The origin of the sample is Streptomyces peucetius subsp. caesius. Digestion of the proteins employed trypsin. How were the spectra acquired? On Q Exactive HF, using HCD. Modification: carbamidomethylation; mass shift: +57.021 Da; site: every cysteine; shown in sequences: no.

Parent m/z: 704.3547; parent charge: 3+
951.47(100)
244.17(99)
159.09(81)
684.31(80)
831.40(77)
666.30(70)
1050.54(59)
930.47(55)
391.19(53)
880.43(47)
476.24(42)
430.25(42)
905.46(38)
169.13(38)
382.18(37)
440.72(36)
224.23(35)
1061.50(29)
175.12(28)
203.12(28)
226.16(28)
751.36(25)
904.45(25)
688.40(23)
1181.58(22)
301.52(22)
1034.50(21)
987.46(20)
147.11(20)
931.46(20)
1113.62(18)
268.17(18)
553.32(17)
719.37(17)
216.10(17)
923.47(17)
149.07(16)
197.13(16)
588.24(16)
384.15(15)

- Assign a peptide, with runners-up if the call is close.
  HGLTMGSPVAVMVGNTEWPK
Confidence in the match: 0.99

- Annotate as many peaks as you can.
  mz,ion
147.11,y1
159.09,imm. W
169.13,internal PV-CO
197.13,internal PV
216.10,internal NT
226.16,y2-H2O
244.17,y2
268.17,internal PVA
382.18,b8-H2O++
391.19,b8++
430.25,y3
440.72,b9++
476.24,b10++
666.30,b7-H2O
684.31,b7
831.40,y7
880.43,b9
923.47,a10
930.47,y8
951.47,b10
1050.54,b11
1061.50,y9
1181.58,b12

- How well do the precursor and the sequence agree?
  Using the theoretical m/z of 704.3519, one obtains an error of +3.9 ppm.

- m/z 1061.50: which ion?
  Ion y9 is the peak at m/z 1061.50: the last 9 residues (MVGNTEWPK), charge 1+.

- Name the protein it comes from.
  Chorismate synthase (aroC, A0ABY6I2N3), residues 67 to 86.